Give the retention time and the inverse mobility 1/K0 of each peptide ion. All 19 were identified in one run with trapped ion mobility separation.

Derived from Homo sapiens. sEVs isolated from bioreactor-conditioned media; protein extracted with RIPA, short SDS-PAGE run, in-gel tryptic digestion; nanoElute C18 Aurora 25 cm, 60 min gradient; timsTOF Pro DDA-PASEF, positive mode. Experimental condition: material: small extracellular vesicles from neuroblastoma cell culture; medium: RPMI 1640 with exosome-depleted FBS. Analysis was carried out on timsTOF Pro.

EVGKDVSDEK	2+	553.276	9.0	0.876
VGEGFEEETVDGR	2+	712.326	21.9	0.970
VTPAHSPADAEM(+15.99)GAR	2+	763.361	10.0	1.014
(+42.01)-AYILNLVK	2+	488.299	45.5	0.847
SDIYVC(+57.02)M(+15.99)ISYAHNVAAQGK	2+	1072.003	27.7	1.254
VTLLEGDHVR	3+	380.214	18.4	0.730
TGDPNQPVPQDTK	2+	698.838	10.8	0.942
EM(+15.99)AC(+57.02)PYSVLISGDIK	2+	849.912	39.0	1.040
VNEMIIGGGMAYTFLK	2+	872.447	48.1	1.089
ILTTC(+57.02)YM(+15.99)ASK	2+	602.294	16.5	0.885
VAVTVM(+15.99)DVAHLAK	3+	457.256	27.3	0.792
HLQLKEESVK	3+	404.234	10.3	0.758
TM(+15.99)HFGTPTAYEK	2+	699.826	14.3	0.964
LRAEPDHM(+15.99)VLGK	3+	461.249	11.3	0.797
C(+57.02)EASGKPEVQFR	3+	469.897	13.5	0.810
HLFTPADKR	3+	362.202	9.9	0.698
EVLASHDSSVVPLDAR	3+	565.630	25.0	0.828
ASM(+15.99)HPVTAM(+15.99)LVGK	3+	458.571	14.1	0.793
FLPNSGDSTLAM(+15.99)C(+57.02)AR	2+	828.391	24.7	1.050